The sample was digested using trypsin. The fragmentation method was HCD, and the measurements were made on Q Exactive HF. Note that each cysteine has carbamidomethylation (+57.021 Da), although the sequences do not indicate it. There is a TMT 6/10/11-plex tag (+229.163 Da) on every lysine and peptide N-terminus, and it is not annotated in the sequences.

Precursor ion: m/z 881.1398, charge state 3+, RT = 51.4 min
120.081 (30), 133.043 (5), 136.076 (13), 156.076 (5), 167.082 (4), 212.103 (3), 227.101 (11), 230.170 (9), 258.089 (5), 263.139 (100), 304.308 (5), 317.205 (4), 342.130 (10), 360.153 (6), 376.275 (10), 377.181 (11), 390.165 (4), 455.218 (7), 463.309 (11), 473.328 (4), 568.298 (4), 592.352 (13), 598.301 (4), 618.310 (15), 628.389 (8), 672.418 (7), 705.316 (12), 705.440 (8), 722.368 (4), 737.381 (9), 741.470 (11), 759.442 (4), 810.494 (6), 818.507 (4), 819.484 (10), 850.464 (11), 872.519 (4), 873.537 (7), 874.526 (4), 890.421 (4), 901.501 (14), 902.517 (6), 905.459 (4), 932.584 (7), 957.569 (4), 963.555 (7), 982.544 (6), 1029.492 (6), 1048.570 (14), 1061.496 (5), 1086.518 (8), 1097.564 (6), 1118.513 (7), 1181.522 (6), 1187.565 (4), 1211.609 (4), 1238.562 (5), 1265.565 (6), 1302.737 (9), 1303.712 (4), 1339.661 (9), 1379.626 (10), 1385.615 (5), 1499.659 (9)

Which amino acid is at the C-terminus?
K, lysine.

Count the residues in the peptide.
Its length is 18 residues.

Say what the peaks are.
y1	376.275
y2	463.309
y3	592.352
y4	705.440
y5	818.507
y9	1302.737
b4	672.418
b5	819.484
b6	982.544
b7	1097.564
b8	1211.609
b9	1339.661
internal-PCINL	598.301
imm F	120.081
imm C(cam)	133.043
imm Y	136.076
whole tag	230.170

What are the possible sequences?
TLIDFYDNQPCINLIESK
Probability correct: 99%

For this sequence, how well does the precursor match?
A theoretical m/z of 881.1364 puts the error at +3.8 ppm.

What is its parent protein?
Unconventional myosin-Va (Myo5a, Q9QYF3), residues 485 to 502.

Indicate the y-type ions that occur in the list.
y1, y2, y3, y4, y5 and y9.